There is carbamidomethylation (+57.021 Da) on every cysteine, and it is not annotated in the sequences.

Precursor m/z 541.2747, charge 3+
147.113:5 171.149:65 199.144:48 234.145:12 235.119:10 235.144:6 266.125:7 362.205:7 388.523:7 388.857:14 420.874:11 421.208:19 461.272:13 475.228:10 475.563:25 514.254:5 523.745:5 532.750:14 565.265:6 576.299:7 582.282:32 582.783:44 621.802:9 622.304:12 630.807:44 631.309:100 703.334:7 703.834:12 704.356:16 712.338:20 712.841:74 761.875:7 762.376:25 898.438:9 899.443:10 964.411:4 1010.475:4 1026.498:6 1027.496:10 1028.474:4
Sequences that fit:
- VVYPHQGHGADVQSK: 0.99
Precursor error: +0.9 ppm; Share of listed intensity explained: 59%; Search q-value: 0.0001; Protein match: Uncharacterized protein (TGME49_285250, A0A125YR93); Protein positions: 308-322; Organism: Toxoplasma gondii; Precursor neutral mass: 1620.802 Da
What each peak is:
y1	147.11
a2	171.15
b2	199.14
y2	234.15
internal-PH	235.12
internal-HQ	266.13
b3	362.21
y12^3	420.87
y8^2	421.21
y4	461.27
y13^3	475.23
y5	576.30
y11^2	582.28
y11^2 M+1	582.78
b12-18^2	621.80
b12-18^2 M+1	622.30
b12^2	630.81
y13-18^2	703.33
y13-18^2 M+1	703.83
y7	704.36
y13^2	712.34
y14^2	761.88
y9	898.44
y9 M+1	899.44
y10	1026.50

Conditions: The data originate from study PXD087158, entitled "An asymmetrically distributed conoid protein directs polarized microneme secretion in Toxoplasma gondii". Biological source: Toxoplasma gondii ME49. Conditions of this sample: extract: streptavidin enrichment of biotinylated proteins, in-gel tryptic digest. The protease here was trypsin.